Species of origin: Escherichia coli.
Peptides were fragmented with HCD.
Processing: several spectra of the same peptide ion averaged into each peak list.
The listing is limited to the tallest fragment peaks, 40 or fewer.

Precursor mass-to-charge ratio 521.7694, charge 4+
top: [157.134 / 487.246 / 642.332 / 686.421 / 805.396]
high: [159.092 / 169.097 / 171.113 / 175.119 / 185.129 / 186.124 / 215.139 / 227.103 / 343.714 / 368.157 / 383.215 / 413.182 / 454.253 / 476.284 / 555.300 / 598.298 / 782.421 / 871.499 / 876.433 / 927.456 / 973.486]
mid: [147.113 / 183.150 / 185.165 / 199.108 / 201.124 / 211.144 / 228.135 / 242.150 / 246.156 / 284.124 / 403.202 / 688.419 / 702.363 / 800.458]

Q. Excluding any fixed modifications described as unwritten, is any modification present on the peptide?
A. None.

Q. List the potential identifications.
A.
#1 AIGKPEWITDPAYSTAHAR 0.99

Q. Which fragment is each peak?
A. 642.332 y6; 805.396 y7; 157.134 a2; 487.246 y9 2+; 973.486 y9; 782.421 b7; 169.097 internal PA; 876.433 y8; 555.300 y5; 413.182 internal PEW; 171.113 internal IG; 186.124 internal GK; 215.139 internal IT; 227.103 internal PE; 454.253 y4; 159.092 immonium W; 175.119 y1; 383.215 y3; 185.129 b2; 284.124 internal DPA; 242.150 b3; 403.202 y7 2+; 199.108 internal PE-CO; 246.156 y2

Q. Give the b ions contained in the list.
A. b2, b3 and b7.

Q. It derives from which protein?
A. Formyl-CoA:oxalate CoA-transferase (frc, P69902), residues 283 to 301.

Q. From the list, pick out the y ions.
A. y1, y2, y3, y4, y5, y6, y7, y8 and y9.